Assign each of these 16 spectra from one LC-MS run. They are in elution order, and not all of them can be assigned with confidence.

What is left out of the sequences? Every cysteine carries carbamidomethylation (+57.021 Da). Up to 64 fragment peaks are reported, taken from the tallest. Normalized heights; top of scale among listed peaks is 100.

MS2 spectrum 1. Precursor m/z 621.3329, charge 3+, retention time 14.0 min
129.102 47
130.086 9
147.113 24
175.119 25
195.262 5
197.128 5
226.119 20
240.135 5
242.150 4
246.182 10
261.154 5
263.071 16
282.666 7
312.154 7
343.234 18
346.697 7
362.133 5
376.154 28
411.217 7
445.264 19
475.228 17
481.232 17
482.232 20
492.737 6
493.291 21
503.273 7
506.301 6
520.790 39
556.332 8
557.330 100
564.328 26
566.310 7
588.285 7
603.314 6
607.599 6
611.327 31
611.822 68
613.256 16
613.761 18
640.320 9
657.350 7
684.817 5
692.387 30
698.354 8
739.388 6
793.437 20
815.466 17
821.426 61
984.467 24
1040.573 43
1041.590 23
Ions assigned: 129.10: y1-H2O, 130.09: y1-NH3, 147.11: y1, 240.14: int(APA), 246.18: y2, 282.67: b6++, 343.23: y3, 346.70: b7++, 411.22: b8++, 493.29: b5, 520.79: y9++, 564.33: b6, 692.39: b7, 793.44: a8, 815.47: y7, 821.43: b8, 1040.57: y9
Peptide call: RPAPAAQEPQQDTKPVK isolated at M+1, 0.99
Taxon: Nasonia vitripennis
Neutral mass: 1860.977 Da (M+1 peak)
Stretches of unproven order: R1-A5, P9-Q10, Q11-K14

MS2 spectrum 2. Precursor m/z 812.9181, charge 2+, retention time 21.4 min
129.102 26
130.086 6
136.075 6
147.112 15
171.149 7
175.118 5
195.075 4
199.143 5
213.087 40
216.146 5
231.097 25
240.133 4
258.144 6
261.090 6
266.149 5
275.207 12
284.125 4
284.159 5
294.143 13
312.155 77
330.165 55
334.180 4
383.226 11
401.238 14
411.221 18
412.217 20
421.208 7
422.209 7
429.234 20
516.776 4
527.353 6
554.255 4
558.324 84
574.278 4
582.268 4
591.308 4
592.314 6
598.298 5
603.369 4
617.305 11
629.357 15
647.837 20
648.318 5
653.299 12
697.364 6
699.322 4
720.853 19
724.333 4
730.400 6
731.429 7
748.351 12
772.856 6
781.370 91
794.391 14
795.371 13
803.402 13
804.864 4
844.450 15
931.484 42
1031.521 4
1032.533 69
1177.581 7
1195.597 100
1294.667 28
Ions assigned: 129.10: y1-H2O, 130.09: y1-NH3, 136.08: Imm-Y, 147.11: y1, 171.15: int(VV-CO), 199.14: int(VV), 213.09: b2-H2O, 231.10: b2, 240.13: int(EK-H2O), 258.14: int(EK), 275.21: y2, 284.13: int(PGE), 312.16: b3-H2O, 330.17: b3, 401.24: a4, 411.22: b4-H2O, 412.22: int(PGEK), 429.23: b4, 516.78: y10++, 558.32: y5, 574.28: b5-H2O, 598.30: y11++, 629.36: y6, 647.84: y12++, 697.36: y13++, 730.40: y7, 803.40: parent-H2O++, 844.45: y8, 931.48: y9, 1032.53: y10, 1177.58: y11-H2O, 1195.60: y11, 1294.67: y12
Peptide call: ETVVYTSNTAPGEKK isolated at M+1, 0.99
Neutral mass: 1623.822 Da (M+1 peak)
Stretches of unproven order: E1-T2, P11-E13

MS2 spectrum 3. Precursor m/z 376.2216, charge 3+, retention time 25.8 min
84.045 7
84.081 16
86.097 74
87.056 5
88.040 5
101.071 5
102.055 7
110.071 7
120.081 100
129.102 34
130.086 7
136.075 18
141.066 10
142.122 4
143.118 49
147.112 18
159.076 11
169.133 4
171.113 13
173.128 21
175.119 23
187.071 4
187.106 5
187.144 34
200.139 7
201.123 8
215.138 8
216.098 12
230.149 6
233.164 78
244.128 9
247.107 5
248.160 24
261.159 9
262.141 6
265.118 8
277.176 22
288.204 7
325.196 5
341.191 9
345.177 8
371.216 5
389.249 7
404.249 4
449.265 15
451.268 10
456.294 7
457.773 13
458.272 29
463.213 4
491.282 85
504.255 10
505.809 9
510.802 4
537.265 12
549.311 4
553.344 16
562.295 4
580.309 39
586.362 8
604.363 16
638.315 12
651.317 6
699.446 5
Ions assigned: 86.10: Imm-L/I, 87.06: a1, 175.12: y1, 200.14: a2, 288.20: y2, 371.22: y7++, 389.25: y3, 449.27: y8++, 505.81: y9++
Peptide call: NLRPPGTTIR isolated at M+2, 0.40 or N[Deamidated]LRPPGTTIR isolated at M+1, 0.35
Neutral mass: 1125.643 Da (M+2 peak)

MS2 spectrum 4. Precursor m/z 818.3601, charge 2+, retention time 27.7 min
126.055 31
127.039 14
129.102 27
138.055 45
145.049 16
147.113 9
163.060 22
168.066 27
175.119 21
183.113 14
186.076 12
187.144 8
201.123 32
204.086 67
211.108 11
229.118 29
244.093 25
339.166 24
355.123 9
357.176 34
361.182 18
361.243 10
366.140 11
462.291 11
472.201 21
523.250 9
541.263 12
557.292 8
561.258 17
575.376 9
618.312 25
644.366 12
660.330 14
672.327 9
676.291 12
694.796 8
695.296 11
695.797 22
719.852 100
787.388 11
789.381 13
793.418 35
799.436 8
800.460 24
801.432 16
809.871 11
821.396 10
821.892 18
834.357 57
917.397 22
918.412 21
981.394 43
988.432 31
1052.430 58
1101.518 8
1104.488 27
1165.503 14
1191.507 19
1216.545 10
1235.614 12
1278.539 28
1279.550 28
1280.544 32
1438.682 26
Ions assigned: 201.12: a2, 211.11: b2-H2O, 229.12: b2, 339.17: b3-H2O, 357.18: b3, 660.33: y5, 694.80: y12-H2O++, 695.30: y12-NH3++, 695.80: y12-NH3++ isotope, 918.41: y7, 1104.49: y9, 1191.51: y10, 1278.54: y11, 1279.55: y11 isotope, 1280.54: y11 2nd isotope
Peptide call: EVQSSGEEEENERL isolated at M+1, 0.99
Taxon: Nasonia vitripennis
Neutral mass: 1634.706 Da (M+1 peak)
Stretches of unproven order: E1-V2, G6-E7, E10-L14

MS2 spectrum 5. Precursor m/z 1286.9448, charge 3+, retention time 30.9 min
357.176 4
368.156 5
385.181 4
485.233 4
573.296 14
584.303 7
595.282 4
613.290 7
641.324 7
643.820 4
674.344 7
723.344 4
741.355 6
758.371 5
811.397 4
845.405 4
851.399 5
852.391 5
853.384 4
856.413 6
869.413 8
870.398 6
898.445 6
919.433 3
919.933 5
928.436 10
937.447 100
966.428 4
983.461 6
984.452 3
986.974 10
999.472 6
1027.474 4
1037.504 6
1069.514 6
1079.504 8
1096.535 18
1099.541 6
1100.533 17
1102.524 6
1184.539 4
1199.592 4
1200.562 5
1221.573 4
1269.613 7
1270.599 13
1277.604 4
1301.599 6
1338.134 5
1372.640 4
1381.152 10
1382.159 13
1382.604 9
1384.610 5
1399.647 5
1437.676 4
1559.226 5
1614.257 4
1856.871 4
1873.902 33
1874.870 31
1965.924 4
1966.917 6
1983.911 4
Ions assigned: 357.18: b3, 385.18: int(QQQ), 485.23: b4, 573.30: y5, 595.28: b5-H2O, 613.29: b5, 643.82: y12++, 674.34: y6, 723.34: b6-H2O, 741.36: b6, 758.37: y14++, 811.40: y7, 845.41: y16++, 851.40: b7-H2O, 852.39: b7-NH3, 869.41: b7, 898.45: y8, 928.44: y18-H2O++, 937.45: y18++, 966.43: b8-NH3, 983.46: b8, 986.97: y19++, 999.47: y9, 1037.50: y20++, 1079.50: b9-NH3, 1096.54: b9, 1100.53: y10, 1199.59: y11, 1269.61: y12-NH3, 1372.64: y26-NH3++, 1381.15: y26++, 1382.60: b12-NH3, 1399.65: b12, 1437.68: y27++, 1614.26: y30-NH3++, 1856.87: y18-NH3, 1873.90: y18, 1965.92: b17-H2O, 1966.92: b17-NH3, 1983.91: b17
Peptide call: VEQQQQQNISTDQQQTVPSSSTQSVTTSHTPNSQK isolated at M+2, 0.90
Neutral mass: 3857.813 Da (M+2 peak)
Stretches of unproven order: V1-Q3, S10-D12, P18-S19, T22-Q23, P31-K35

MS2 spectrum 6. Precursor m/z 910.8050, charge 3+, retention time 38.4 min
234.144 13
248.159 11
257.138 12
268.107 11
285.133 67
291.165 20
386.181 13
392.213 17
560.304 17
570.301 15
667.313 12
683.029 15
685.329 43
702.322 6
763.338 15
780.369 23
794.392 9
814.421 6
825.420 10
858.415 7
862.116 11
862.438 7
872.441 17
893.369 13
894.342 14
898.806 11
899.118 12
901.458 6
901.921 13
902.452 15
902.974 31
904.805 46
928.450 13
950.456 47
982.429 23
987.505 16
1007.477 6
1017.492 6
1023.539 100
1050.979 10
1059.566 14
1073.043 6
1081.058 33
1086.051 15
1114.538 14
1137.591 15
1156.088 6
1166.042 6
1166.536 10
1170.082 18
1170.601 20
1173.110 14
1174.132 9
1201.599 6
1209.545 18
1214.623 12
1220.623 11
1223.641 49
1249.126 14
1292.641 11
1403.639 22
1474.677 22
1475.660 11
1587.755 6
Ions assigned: 234.14: y2, 257.14: a2, 285.13: b2, 291.17: y3, 386.18: b3, 392.21: y4, 560.30: y6, 570.30: b5, 667.31: b6-H2O, 685.33: b6, 794.39: b15++, 872.44: b16++, 904.81: parent-H2O+++, 987.51: y11, 1023.54: y21++, 1081.06: y22++, 1086.05: b21++, 1137.59: y23++, 1170.08: b23++, 1173.11: y24++, 1214.62: y25-H2O++, 1220.62: b24++, 1223.64: y25++, 1249.13: b25++, 1292.64: b26++
Peptide call: FHTALN[Deamidated]GTRPISYAGRPTAASPATGSK, 0.90
Neutral mass: 2729.393 Da
Stretches of unproven order: F1-H2, G7-G15, P17-S21, P22-A23

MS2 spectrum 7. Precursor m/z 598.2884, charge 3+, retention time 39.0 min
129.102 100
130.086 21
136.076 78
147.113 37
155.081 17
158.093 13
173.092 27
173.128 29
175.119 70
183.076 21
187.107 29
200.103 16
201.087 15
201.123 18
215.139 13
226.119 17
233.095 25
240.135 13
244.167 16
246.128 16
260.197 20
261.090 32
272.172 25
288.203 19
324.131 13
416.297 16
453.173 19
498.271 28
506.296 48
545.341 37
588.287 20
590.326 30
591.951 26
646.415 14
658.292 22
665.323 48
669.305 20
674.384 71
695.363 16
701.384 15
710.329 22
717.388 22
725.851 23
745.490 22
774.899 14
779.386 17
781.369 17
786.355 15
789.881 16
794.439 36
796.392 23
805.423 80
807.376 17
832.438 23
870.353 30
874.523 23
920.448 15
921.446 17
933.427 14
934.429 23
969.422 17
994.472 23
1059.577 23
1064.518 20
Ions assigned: 136.08: Imm-Y, 158.09: y1-NH3, 173.09: a2, 175.12: y1, 183.08: b2-H2O, 201.09: b2, 416.30: y3, 545.34: y4, 588.29: y9-NH3++, 591.95: parent-H2O+++, 665.32: y10++, 674.38: y5, 710.33: b6-H2O, 796.39: y12++, 805.42: y6, 870.35: b7-H2O, 969.42: b8-H2O, 1064.52: y8
Peptide call: EAYVHQCVMEELKR isolated at M+1, 0.99
Taxon: Nasonia vitripennis
Neutral mass: 1791.843 Da (M+1 peak)
Stretches of unproven order: E1-A2, Y3-V4, H5-Q6, C7-V8, L12-K13

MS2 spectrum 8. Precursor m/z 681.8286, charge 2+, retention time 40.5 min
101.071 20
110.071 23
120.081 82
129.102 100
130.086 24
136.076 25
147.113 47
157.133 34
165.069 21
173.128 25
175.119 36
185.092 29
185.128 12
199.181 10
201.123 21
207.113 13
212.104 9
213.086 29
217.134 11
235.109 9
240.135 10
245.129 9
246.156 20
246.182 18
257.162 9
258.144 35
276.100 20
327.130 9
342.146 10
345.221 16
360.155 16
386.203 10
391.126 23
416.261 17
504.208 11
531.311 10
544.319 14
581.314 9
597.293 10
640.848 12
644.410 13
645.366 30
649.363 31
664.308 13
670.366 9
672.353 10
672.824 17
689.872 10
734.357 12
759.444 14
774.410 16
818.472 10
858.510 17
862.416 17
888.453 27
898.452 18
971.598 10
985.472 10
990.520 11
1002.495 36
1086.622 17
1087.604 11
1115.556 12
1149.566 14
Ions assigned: 101.07: Imm-Q, 120.08: Imm-F, 175.12: y1, 185.09: a2, 213.09: b2, 246.16: y2, 342.15: b3-H2O, 345.22: y3, 360.16: b3, 416.26: y4, 544.32: y5, 645.37: y6, 774.41: y7, 888.45: y8, 985.47: y9-NH3, 1002.50: y9, 1149.57: y10
Peptide call: DPFNNETQAVAR isolated at M+1, 0.99
Neutral mass: 1361.643 Da (M+1 peak)
Stretches of unproven order: D1-P2

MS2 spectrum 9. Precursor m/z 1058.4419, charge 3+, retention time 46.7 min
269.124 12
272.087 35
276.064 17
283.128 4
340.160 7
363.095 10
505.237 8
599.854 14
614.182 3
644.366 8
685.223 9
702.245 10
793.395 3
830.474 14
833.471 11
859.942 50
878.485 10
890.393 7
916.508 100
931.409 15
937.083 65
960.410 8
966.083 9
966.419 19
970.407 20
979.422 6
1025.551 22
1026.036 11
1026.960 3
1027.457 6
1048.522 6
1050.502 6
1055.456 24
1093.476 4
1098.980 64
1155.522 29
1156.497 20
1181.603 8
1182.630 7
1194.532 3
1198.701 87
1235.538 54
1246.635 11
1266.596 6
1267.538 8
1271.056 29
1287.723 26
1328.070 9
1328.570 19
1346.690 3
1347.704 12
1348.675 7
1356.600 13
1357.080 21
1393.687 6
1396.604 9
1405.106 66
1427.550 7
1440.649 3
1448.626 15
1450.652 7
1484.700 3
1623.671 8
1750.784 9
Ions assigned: 269.12: int(PGN), 276.06: b2, 340.16: int(PGNA), 363.10: b3, 505.24: y4, 614.18: b6-NH3, 685.22: b7-NH3, 702.25: b7, 890.39: y15++, 937.08: y25+++, 966.08: y26+++, 966.42: y26+++ isotope, 970.41: y16++, 979.42: y8, 1026.96: y17++, 1027.46: y17++ isotope, 1055.46: y18++, 1093.48: y9, 1098.98: y19++, 1155.52: y20++, 1235.54: y21++, 1267.54: y11, 1271.06: y22++, 1328.07: y23++, 1328.57: y23++ isotope, 1356.60: y24++, 1396.60: y25-NH3++, 1405.11: y25++, 1427.55: y12, 1448.63: y26++, 1623.67: y14
Peptide call: DCSPGNACISGICRPVCSSNSNCLSNER isolated at M+2, 0.99
Taxon: Nasonia vitripennis
Neutral mass: 3172.304 Da (M+2 peak)
Stretches of unproven order: D1-C2, P15-V16, S21-L24, S25-R28

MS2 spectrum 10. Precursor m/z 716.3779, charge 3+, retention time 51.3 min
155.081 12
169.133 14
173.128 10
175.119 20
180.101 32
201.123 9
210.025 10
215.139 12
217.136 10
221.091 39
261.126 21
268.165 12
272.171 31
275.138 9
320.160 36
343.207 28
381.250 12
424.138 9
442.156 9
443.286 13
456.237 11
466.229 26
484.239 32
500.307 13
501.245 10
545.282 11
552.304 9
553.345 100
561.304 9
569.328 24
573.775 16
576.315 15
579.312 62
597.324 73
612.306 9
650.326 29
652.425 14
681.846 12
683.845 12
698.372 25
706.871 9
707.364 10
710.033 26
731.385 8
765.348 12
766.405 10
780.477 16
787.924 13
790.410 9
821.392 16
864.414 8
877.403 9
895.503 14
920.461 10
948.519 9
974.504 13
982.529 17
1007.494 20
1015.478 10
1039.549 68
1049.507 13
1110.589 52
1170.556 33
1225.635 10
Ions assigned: 442.16: b5-NH3, 545.28: b10-H2O++, 681.85: y11++, 710.03: parent-H2O+++, 731.39: y12++, 766.41: b8-H2O, 787.92: y13++, 1039.55: y9, 1225.64: y10
Peptide call: QADGSILVHWVDKDGQIHK isolated at M+1, 0.80
Neutral mass: 2146.112 Da (M+1 peak)

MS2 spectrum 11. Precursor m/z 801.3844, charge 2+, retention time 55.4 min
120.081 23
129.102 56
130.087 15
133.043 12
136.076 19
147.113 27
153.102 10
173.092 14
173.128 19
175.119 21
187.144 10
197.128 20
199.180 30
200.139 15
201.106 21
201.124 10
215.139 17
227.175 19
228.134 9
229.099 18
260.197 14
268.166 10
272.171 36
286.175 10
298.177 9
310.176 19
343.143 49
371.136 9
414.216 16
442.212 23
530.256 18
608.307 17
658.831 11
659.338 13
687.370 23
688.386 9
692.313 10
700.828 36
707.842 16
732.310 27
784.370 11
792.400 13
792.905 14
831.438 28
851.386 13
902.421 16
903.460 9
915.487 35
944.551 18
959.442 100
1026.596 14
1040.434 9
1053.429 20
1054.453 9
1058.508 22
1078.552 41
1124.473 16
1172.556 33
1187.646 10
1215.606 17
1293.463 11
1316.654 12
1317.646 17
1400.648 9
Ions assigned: 173.13: a2, 175.12: y1, 201.12: b2, 228.13: int(VGA), 272.17: y2, 298.18: b3, 343.14: int(PMN), 442.21: int(PMNV), 530.26: y4, 692.31: y13-NH3++, 700.83: y13++, 732.31: y6, 902.42: y8, 959.44: y9, 1058.51: y10, 1172.56: y11, 1400.65: y13
Peptide call: SLPMNVGAVSDEEPR isolated at M+1, 0.99
Neutral mass: 1600.754 Da (M+1 peak)
Stretches of unproven order: S1-L2, A8-V9, S10-D11

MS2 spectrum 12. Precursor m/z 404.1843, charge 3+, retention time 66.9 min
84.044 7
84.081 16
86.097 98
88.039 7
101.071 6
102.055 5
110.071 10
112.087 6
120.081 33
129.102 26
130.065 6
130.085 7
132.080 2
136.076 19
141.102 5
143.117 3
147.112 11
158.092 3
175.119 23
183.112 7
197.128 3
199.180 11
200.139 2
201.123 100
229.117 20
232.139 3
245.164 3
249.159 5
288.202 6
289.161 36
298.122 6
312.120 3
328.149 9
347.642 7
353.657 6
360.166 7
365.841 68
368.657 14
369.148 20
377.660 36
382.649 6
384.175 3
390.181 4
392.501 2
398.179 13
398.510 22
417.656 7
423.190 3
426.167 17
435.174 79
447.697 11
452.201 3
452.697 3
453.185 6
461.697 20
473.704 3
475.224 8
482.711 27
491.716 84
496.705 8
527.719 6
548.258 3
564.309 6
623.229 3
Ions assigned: 84.04: Imm-E-H2O, 86.10: Imm-L/I, 88.04: a1, 101.07: Imm-Q, 102.06: Imm-E, 112.09: Imm-R-NH3, 158.09: y1-NH3, 175.12: y1, 201.12: a2, 229.12: b2, 232.14: y2, 289.16: y3, 328.15: y9+++, 365.84: y10+++, 398.18: parent-H2O+++, 398.51: parent-NH3+++, 426.17: y8-H2O++, 435.17: y8++, 475.22: y5, 482.71: y9-H2O++, 491.72: y9++, 548.26: y10++, 623.23: b5
Peptide call: DLLDQIGEGGR + a calcium ion in place of two protons (+37.947 Da) (site open), 0.90
Neutral mass: 1209.531 Da

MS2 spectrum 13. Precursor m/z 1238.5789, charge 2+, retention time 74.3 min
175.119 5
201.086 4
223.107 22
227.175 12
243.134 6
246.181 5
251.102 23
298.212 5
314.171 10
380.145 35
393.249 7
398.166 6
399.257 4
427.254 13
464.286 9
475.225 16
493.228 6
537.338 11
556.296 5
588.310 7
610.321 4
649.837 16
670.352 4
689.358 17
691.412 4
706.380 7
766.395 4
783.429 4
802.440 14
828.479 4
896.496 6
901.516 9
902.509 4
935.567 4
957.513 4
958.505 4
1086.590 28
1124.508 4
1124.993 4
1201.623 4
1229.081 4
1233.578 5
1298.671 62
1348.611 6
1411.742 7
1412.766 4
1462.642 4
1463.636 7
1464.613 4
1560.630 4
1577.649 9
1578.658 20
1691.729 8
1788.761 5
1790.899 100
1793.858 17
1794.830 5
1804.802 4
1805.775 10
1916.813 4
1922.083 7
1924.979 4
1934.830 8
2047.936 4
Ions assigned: 227.18: b2, 246.18: y2, 298.21: b3, 393.25: y3, 399.26: a4, 427.25: b4, 464.29: y4, 691.41: y6, 766.40: b7-NH3, 783.43: b7, 957.51: y8, 1560.63: y13-NH3, 1577.65: y13, 1578.66: y13 isotope
Peptide call: ILAELENIDDDCDEHNIAFVK isolated at M+3, 0.55 or ILAELEN[Deamidated]IDDDCDEHNIAFVK isolated at M+2, 0.40
Taxon: Nasonia vitripennis
Neutral mass: 2475.143 Da (M+3 peak)

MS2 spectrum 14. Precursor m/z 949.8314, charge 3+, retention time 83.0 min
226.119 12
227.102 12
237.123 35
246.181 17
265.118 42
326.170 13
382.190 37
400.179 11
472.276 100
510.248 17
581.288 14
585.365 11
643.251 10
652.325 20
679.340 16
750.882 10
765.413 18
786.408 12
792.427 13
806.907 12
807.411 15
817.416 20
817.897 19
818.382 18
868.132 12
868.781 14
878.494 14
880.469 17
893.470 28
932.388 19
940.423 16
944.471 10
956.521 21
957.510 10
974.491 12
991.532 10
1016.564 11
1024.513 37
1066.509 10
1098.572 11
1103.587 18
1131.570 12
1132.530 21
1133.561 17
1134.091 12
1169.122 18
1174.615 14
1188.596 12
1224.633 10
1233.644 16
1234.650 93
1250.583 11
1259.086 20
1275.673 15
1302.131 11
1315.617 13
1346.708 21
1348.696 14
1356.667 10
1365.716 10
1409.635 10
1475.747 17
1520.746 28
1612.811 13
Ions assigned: 227.10: int(PE), 246.18: y2, 326.17: int(PEV), 382.19: b3, 472.28: y4, 510.25: b4, 581.29: b5, 585.37: y5, 652.33: b6, 750.88: b14++, 765.41: b7, 786.41: b15++, 806.91: y14++, 807.41: y14++ isotope, 878.49: b8, 956.52: y8, 974.49: b19++, 1103.59: y9, 1131.57: b21++, 1169.12: y22++, 1174.62: y10, 1224.63: y23-NH3++, 1234.65: b12, 1275.67: y11, 1346.71: y12, 1475.75: y13, 1612.81: y14
Peptide call: LMHQAALLGEAVHEATAFGWQIPEVK isolated at M+1, 0.99
Neutral mass: 2846.472 Da (M+1 peak)
Stretches of unproven order: L1-H3, G9-V12, W20-Q21, P23-E24, V25-K26

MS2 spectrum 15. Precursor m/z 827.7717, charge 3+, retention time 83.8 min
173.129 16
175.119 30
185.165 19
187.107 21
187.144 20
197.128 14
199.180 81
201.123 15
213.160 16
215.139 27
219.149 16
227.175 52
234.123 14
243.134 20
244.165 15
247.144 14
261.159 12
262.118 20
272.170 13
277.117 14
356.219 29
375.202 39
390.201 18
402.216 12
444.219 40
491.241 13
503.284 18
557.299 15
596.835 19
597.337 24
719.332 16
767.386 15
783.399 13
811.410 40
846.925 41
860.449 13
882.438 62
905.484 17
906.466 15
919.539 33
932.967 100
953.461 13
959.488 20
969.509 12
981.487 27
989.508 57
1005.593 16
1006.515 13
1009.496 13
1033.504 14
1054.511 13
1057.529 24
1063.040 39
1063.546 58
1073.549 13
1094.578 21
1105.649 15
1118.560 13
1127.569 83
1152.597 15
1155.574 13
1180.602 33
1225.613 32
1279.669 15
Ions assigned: 175.12: y1, 187.14: int(IT-CO), 197.13: int(IT-H2O), 199.18: a2, 215.14: int(IT), 227.18: b2, 234.12: int(FN-CO), 243.13: int(IE), 261.16: int(FI), 262.12: int(FN), 272.17: y2, 277.12: int(EF), 356.22: b3, 375.20: int(LFN), 390.20: int(IEF), 503.28: b4, 596.84: y9++, 597.34: y9++ isotope, 811.41: y13++, 846.93: y14++, 882.44: y15++, 932.97: y16++, 989.51: y17++, 1054.51: y18-NH3++, 1063.04: y18++, 1063.55: y18++ isotope, 1118.56: y19-H2O++, 1127.57: y19++
Peptide call: LIEFITAAGQEDLFNYINRPR isolated at M+1, 0.99
Neutral mass: 2480.293 Da (M+1 peak)
Stretches of unproven order: G9-D12, L13-R19

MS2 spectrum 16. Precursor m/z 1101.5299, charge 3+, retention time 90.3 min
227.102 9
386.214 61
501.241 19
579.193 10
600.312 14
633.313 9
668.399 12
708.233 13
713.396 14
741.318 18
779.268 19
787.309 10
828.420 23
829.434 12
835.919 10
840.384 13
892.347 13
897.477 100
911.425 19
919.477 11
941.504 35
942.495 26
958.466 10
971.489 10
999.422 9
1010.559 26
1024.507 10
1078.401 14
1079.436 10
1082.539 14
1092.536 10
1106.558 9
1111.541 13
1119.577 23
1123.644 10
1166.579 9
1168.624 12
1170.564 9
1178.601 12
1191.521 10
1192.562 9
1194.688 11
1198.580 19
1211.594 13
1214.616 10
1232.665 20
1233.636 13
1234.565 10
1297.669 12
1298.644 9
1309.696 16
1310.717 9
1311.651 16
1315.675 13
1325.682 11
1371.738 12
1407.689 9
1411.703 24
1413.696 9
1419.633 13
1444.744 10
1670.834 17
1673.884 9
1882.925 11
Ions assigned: 386.21: y3, 501.24: y4, 600.31: y5, 713.40: y6, 828.42: y7, 835.92: y14++, 941.50: y8, 958.47: b9-H2O, 1168.62: y10, 1170.56: b11-CH4SO, 1234.57: b11, 1297.67: y11, 1419.63: b13, 1444.74: y12, 1670.83: y14, 1882.93: y16
Peptide call: ALGYDLPM[Oxidation]VEEGQPDPEFENILDIVDPNR isolated at M+1, 0.90
Neutral mass: 3301.568 Da (M+1 peak)
Stretches of unproven order: A1-E11, G12-Q13, P14-D15, P16-E17, N20-I21, P27-R29

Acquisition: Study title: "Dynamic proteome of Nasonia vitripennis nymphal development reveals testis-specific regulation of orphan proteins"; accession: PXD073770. The specimen is from Nasonia vitripennis. Enzymatic digestion was performed using trypsin. Acquisition was done on Q Exactive HF.